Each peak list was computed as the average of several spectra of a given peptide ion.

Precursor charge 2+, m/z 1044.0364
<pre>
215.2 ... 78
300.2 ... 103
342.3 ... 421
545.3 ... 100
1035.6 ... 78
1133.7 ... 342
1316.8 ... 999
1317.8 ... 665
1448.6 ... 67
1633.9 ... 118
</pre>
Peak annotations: 1316.8 -> y12, 342.3 -> b3 +VLE, 1317.8 -> y12 isotope
Sequence: VLELSNDPSPGYNIEQLAK
Chance of being right: 60%
Also possible: none in contention

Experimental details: Organism of origin: Zea mays. MS2 fragmentation method: HCD. MS2 resolution: low (0.5 m/z tolerance).